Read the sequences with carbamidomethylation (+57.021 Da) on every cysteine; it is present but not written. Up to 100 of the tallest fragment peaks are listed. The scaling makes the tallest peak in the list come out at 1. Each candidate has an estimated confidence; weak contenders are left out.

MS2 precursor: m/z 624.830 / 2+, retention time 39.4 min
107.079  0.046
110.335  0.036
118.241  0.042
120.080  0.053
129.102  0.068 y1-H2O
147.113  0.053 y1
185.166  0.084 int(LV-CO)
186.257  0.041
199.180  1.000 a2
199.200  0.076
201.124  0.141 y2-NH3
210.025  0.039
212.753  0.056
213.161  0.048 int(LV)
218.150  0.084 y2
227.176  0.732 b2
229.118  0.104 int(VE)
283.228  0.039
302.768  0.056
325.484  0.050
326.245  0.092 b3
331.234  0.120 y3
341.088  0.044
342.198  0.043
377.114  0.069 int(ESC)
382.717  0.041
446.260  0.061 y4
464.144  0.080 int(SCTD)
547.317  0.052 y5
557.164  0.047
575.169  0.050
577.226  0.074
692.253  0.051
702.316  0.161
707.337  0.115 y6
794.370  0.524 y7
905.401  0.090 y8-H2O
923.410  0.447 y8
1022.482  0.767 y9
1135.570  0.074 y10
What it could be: {"ILVESCTDIAK": "99%"}
Modifications: only the fixed ones
Elemental formula: C53H93N13O19S
Matched intensity: 82%
Precursor neutral mass: 1247.645 Da
Order not fixed by the main ion series: none

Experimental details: Digestion enzyme: trypsin.